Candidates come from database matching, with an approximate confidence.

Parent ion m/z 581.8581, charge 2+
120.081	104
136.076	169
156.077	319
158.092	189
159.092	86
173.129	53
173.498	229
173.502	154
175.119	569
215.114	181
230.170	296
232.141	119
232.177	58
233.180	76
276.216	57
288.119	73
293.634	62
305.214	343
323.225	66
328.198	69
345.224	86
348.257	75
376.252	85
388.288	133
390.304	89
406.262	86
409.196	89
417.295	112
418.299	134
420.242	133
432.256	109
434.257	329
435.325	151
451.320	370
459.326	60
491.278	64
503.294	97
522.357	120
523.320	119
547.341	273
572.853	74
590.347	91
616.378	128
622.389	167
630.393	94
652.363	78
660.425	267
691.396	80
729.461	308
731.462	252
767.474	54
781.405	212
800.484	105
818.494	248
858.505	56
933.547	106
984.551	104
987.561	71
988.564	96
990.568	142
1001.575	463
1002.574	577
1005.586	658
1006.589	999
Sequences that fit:
1. [+304.2071]-ELLASLGR, 0.99
Elemental formula: C45[13C]7H92N12[15N]2O15
Theoretical neutral mass: 1161.7042 Da
Precursor error: -2.2 ppm
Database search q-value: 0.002
Protein: FAS-associated death domain protein (Fadd, Q8R2E7)
Neutral mass: 1161.702 Da
Assignments:
- y1-NH3, 158.092
- y1, 175.119
- y2-NH3, 215.114
- y2, 232.141
- cleaved tag, 305.214
- y3-NH3, 328.198
- y3, 345.224
- a1, 406.262
- y4, 432.256
- b1, 434.257
- y5, 503.294
- b2, 547.341
- p-H2O++, 572.853
- y6, 616.378
- b3, 660.425
- y7, 729.461
- b4, 731.462
- b5-H2O, 800.484
- b5, 818.494

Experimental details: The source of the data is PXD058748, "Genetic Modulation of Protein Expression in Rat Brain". The sample originates from Rattus norvegicus. Sample details: material: whole brain. The digest was prepared with trypsin. Recorded with HCD fragmentation (instrument: Orbitrap Fusion).